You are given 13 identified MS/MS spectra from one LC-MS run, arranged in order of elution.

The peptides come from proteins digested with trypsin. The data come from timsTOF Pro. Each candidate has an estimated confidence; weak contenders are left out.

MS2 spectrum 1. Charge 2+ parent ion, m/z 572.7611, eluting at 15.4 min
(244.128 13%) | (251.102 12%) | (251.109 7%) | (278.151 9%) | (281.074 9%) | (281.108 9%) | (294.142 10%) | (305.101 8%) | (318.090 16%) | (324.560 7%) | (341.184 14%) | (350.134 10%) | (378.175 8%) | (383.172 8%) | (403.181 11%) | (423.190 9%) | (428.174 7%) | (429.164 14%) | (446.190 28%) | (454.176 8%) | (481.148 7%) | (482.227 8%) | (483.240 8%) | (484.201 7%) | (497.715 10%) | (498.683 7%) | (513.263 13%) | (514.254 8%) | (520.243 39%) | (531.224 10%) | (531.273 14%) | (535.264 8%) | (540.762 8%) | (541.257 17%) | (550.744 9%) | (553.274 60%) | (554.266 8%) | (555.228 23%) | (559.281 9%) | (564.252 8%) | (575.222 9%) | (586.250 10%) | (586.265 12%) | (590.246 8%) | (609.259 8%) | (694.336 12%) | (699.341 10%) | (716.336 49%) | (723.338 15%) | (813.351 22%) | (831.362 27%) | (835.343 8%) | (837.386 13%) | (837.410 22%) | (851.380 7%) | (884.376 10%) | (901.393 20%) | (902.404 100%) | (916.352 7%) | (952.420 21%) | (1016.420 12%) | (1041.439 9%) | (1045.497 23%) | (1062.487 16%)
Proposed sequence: KDSDIYEM(ox)K (very strong)
Calculated mass: 1143.5118 Da
Peak assignments: 423.190 y3, 586.250 y4, 699.341 y5, 901.393 y7, 1016.420 y8, 244.128 b2, 446.190 b4, 559.281 b5, 851.380 b7, 884.376 y7-NH3, 952.420 y8-CH4SO, 428.174 b4-H2O, 429.164 b4-NH3, 541.257 b5-H2O, 531.273 a5, 540.762 p-CH4SO 2+, 564.252 p-NH3 2+

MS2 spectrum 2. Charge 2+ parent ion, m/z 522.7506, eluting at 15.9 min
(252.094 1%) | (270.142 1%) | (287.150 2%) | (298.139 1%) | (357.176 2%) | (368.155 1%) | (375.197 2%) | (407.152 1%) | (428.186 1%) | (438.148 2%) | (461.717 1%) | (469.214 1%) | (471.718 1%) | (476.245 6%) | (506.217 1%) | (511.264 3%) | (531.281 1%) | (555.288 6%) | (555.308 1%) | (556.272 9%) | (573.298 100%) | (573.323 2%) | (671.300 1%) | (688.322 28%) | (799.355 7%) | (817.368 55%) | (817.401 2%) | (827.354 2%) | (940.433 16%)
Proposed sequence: NIEDPTAER (very strong)
Calculated mass: 1043.4884 Da
Peak assignments: 375.197 y3, 476.245 y4, 573.298 y5, 287.150 y5 2+, 688.322 y6, 817.368 y7, 357.176 b3, 555.288 y5-H2O, 556.272 y5-NH3, 671.300 y6-NH3, 799.355 y7-H2O, 270.142 int PTA

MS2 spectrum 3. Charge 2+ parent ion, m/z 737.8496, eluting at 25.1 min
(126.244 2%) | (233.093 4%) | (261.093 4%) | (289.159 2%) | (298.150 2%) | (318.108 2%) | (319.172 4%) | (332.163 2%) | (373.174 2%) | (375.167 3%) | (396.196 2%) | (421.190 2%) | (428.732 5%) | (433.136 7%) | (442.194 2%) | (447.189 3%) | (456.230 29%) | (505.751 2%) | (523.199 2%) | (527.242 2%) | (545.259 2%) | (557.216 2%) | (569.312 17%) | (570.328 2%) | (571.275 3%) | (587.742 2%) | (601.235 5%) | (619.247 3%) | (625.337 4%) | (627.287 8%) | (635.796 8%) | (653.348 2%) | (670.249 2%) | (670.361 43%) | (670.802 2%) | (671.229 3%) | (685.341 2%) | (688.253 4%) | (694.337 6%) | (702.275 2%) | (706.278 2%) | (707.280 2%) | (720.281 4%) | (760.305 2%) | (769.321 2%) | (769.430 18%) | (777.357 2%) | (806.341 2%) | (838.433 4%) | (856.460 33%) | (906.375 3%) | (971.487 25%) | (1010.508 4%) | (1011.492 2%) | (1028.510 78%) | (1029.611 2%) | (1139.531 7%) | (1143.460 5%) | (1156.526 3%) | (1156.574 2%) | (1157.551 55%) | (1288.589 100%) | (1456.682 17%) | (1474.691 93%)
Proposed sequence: SVMEGDSVTLHSGR (very strong)
Calculated mass: 1473.6882 Da
Peak assignments: 319.172 y3, 456.230 y4, 569.312 y5, 670.361 y6, 769.430 y7, 856.460 y8, 428.732 y8 2+, 971.487 y9, 1028.510 y10, 1157.551 y11, 1288.589 y12, 694.337 y13 2+, 447.189 b4, 906.375 b9, 1156.526 b11, 1010.508 y10-H2O, 505.751 y10-H2O 2+, 1139.531 y11-H2O, 635.796 y12-H2O 2+, 688.253 b7-H2O, 1474.691 p, 433.136 int MEGD

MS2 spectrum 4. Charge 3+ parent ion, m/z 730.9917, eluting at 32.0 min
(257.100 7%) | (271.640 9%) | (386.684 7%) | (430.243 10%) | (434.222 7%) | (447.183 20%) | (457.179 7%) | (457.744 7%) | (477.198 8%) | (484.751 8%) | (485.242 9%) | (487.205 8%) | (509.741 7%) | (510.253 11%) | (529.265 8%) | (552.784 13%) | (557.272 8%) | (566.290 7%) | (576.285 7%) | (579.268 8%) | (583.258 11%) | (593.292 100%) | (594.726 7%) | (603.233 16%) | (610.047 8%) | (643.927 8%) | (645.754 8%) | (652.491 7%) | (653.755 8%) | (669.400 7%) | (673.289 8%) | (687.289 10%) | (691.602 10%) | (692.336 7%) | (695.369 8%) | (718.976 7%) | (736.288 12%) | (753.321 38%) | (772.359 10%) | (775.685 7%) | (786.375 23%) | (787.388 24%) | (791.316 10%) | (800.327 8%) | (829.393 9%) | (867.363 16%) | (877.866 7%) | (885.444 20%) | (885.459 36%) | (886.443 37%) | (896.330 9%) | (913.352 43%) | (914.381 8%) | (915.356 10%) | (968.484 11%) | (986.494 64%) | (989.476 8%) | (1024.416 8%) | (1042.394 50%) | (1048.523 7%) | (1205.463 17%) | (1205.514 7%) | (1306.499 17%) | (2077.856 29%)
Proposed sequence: IC(cam)GKPTEVTYEC(cam)C(cam)PGYEK (strong)
Calculated mass: 2189.9432 Da
Peak assignments: 593.292 y5, 753.321 y6, 913.352 y7, 457.179 y7 2+, 1042.394 y8, 1205.463 y9, 603.233 y9 2+, 1306.499 y10, 653.755 y10 2+, 2077.856 y17, 786.375 b7, 885.444 b8, 986.494 b9, 736.288 y6-NH3, 896.330 y7-NH3, 434.222 b8-H2O 2+, 968.484 b9-H2O, 484.751 b9-H2O 2+, 485.242 b9-NH3 2+, 791.316 b13-NH3 2+, 447.183 int PGYE

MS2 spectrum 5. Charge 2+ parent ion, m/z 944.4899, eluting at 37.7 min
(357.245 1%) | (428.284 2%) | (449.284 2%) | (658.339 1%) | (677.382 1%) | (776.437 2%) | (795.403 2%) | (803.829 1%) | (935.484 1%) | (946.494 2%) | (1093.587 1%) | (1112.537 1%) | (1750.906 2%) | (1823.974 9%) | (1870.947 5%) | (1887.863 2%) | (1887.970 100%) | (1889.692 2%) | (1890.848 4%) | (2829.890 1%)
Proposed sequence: HLVVNNVAM(ox)VHDDAPLK (strong)
Calculated mass: 1886.9673 Da
Peak assignments: 357.245 y3, 428.284 y4, 658.339 y6, 795.403 y7, 1112.537 y10, 1750.906 y16, 449.284 b4, 776.437 b7, 1093.587 b10, 935.484 p-H2O 2+, 1887.970 p

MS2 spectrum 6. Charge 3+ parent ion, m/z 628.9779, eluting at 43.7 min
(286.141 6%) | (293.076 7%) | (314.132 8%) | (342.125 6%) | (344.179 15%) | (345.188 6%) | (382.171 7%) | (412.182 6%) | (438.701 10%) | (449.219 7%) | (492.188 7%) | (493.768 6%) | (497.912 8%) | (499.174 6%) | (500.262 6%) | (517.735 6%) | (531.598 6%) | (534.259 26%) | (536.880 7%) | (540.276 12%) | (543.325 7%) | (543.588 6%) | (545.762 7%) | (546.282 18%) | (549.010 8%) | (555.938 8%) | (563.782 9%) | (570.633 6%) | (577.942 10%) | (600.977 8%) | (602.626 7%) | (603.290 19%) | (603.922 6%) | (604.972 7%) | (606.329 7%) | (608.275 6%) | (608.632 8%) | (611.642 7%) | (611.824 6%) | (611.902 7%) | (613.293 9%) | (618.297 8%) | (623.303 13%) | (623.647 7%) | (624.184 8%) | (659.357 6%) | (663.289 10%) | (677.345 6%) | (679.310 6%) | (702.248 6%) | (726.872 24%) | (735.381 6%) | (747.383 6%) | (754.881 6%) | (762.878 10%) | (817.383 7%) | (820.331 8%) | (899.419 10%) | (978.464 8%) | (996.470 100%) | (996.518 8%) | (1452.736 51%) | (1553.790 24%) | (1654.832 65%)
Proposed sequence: TETTTELLPHVETDNGK (very strong)
Calculated mass: 1883.9113 Da
Protein match: Tumor necrosis factor (LOC109112702, A0A8C2C9E0)
Peak assignments: 534.259 y5, 899.419 y8, 996.470 y9, 1553.790 y14, 1654.832 y15, 663.289 b6, 611.824 b11 2+, 1452.736 b13, 726.872 b13 2+, 978.464 y9-H2O, 546.282 y10-H2O 2+, 314.132 b3-H2O, 623.303 p-NH3 3+, 679.310 int PHVETD

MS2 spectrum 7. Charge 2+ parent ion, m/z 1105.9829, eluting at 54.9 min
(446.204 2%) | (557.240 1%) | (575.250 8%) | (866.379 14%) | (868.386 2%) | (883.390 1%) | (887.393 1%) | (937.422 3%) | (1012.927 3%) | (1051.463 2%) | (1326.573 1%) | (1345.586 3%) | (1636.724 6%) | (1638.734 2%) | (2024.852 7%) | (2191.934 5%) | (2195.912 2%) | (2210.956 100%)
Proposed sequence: SVC(cam)VEPSQC(cam)INAPGTFEC(cam)R (strong)
Calculated mass: 2209.9555 Da
Peak assignments: 866.379 y7, 937.422 y8, 1051.463 y9, 1636.724 y14, 883.390 y15 2+, 2024.852 y17, 1012.927 y17 2+, 446.204 b4, 575.250 b5, 887.393 b8, 1345.586 b12, 557.240 b5-H2O, 2210.956 p

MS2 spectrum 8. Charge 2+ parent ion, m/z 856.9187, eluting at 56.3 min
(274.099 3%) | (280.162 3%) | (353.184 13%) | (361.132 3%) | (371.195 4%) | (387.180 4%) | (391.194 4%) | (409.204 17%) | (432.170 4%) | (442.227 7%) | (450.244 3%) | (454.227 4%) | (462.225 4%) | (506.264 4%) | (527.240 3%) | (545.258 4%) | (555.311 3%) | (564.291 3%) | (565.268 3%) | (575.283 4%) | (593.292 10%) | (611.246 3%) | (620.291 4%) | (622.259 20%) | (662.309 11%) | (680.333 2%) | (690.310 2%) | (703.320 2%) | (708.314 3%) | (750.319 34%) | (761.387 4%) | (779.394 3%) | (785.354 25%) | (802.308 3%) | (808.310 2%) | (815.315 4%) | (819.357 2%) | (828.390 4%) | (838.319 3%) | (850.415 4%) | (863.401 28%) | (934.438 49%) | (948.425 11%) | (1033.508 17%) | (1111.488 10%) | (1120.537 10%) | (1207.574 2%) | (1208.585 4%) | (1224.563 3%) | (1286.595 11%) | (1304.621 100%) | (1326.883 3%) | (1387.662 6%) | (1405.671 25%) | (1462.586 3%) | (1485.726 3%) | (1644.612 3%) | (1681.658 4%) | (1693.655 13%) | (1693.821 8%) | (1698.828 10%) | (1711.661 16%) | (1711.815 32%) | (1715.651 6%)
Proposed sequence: (pyro)-QPVTPSSVAIQC(cam)GETR (very strong)
Calculated mass: 1711.8199 Da
Peak assignments: 462.225 y4, 622.259 y5, 750.319 y6, 863.401 y7, 934.438 y8, 1033.508 y9, 1120.537 y10, 1207.574 y11, 1304.621 y12, 1405.671 y13, 409.204 b4, 506.264 b5, 593.292 b6, 779.394 b8, 1387.662 y13-H2O, 391.194 b4-H2O, 575.283 b6-H2O, 662.309 b7-H2O, 761.387 b8-H2O, 280.162 a3, 371.195 int PSSV, 442.227 int PSSVA, 555.311 int PSSVAI

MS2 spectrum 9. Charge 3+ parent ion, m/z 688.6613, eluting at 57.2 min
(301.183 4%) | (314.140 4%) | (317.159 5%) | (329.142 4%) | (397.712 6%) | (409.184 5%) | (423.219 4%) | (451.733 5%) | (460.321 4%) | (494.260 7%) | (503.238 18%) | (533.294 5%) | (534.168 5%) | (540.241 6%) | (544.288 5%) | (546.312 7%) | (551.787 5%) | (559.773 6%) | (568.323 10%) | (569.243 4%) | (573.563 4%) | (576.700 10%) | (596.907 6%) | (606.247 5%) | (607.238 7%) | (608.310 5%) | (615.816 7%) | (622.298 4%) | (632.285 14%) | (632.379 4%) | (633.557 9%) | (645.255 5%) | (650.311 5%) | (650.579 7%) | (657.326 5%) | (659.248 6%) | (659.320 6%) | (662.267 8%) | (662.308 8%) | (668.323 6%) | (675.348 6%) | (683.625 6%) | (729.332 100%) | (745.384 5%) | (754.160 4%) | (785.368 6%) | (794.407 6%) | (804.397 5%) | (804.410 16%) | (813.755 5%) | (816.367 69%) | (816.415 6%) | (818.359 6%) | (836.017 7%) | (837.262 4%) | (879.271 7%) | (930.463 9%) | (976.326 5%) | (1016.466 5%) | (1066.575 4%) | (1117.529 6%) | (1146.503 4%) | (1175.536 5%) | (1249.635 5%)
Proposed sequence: EPTIHPFPDTISPEC(cam)PAR (strong)
Calculated mass: 2062.9782 Da
Peak assignments: 503.238 y4, 632.285 y5, 729.332 y6, 816.367 y7, 675.348 b6, 668.323 b12 2+, 423.219 b4-H2O, 657.326 b6-H2O, 804.410 b7-H2O, 1016.466 b9-H2O, 1117.529 b10-H2O, 615.816 b11-H2O 2+, 659.320 b12-H2O 2+

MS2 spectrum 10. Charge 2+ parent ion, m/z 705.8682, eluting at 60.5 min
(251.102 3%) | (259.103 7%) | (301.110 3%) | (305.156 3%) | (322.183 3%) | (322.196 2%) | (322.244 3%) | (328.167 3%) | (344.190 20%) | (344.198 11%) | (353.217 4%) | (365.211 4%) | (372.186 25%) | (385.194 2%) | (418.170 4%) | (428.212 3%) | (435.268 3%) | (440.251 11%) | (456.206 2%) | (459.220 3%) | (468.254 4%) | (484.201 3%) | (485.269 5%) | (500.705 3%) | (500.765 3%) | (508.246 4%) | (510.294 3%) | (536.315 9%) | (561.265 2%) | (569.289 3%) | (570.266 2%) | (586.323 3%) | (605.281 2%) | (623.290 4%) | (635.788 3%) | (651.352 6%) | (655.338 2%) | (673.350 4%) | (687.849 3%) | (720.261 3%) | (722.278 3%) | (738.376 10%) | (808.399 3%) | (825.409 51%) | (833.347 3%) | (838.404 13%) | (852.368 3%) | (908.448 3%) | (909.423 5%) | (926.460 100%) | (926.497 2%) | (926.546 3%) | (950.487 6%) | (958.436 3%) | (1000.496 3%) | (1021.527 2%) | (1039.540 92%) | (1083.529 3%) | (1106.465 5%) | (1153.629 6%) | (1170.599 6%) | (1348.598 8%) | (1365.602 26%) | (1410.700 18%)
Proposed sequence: SGNIITSSDTIFR (very strong)
Calculated mass: 1409.7151 Da
Peak assignments: 322.183 y2, 435.268 y3, 536.315 y4, 651.352 y5, 738.376 y6, 825.409 y7, 926.460 y8, 1039.540 y9, 259.103 b3, 372.186 b4, 485.269 b5, 586.323 b6, 673.350 b7, 305.156 y2-NH3, 908.448 y8-H2O, 909.423 y8-NH3, 1021.527 y9-H2O, 468.254 b5-NH3, 569.289 b6-NH3, 655.338 b7-H2O, 958.436 b10-H2O, 344.190 a4

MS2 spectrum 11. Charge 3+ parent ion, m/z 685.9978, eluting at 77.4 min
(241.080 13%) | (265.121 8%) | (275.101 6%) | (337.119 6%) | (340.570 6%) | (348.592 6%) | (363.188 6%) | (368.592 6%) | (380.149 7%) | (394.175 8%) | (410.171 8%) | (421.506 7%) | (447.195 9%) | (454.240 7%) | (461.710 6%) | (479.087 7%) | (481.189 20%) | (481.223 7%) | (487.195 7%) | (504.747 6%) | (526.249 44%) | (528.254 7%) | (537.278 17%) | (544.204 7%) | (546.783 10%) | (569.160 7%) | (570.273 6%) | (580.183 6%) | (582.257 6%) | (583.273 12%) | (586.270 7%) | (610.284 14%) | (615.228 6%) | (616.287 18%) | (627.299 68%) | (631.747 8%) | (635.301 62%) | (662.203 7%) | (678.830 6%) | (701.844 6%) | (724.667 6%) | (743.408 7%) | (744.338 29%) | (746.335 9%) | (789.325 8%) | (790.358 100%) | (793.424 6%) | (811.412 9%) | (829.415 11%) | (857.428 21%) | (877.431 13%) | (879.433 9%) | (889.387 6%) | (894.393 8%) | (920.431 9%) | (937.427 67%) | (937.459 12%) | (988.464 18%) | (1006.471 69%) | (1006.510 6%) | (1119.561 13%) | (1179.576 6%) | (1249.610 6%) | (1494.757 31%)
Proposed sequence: YVDKEIEEIFYTYDTK (very strong)
Calculated mass: 2054.9725 Da
Peak assignments: 363.188 y3, 526.249 y4, 627.299 y5, 790.358 y6, 937.427 y7, 635.301 b5, 877.431 b7, 1006.471 b8, 1119.561 b9, 988.464 b8-H2O, 1249.610 b10-NH3, 265.121 int YT

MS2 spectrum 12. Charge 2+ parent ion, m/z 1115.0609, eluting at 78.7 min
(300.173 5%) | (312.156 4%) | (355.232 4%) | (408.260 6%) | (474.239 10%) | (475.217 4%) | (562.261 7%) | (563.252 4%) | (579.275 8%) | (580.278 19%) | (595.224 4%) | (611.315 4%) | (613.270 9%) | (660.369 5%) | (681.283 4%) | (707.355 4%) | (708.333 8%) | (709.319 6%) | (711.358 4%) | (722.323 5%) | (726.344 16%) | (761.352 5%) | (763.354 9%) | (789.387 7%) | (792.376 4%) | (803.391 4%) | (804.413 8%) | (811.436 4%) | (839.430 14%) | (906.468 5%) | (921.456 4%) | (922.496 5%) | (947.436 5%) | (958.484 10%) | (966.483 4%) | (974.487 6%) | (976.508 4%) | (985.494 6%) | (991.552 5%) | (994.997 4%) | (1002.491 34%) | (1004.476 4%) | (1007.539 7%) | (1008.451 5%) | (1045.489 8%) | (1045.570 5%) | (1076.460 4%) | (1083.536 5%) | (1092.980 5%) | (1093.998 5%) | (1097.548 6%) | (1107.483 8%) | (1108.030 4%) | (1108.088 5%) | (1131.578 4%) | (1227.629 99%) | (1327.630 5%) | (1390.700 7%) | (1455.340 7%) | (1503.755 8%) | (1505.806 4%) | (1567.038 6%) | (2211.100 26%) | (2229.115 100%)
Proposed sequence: QISYSFLYPPQLSSSQEVR (strong)
Calculated mass: 2228.1113 Da
Peak assignments: 792.376 y7, 1227.629 y11, 1390.700 y12, 579.275 b5, 726.344 b6, 839.430 b7, 1002.491 b8, 985.494 y17-H2O 2+, 312.156 b3-NH3, 474.239 b4-H2O, 475.217 b4-NH3, 708.333 b6-H2O, 709.319 b6-NH3, 811.436 a7, 2229.115 p

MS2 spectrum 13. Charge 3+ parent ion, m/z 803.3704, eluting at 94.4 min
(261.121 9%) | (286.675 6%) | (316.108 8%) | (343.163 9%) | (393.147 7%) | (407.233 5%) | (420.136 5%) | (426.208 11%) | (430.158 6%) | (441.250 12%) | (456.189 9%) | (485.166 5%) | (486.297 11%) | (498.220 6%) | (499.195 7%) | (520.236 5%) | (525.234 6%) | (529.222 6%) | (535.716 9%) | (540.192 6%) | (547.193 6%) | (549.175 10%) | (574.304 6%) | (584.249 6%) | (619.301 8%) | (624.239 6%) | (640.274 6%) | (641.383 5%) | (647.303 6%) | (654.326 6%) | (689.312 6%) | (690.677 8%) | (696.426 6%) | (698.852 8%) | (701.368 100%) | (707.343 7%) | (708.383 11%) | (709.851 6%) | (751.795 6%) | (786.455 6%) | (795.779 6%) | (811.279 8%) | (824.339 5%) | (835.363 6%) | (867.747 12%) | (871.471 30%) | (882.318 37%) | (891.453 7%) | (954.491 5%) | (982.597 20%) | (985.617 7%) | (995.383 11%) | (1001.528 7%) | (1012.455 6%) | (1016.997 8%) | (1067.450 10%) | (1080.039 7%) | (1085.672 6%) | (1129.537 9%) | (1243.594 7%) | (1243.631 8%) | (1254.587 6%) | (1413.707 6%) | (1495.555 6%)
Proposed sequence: C(cam)AGMEFDAIAVNEEGIPYFFK (very strong)
Calculated mass: 2407.0865 Da
Peak assignments: 441.250 y3, 701.368 y5, 871.471 y7, 1129.537 y9, 1243.594 y10, 1413.707 y12, 707.343 y12 2+, 420.136 b4, 549.175 b5, 811.279 b7, 882.318 b8, 995.383 b9, 698.852 y12-NH3 2+, 261.121 int PY, 343.163 int VNE, 430.158 int NEEG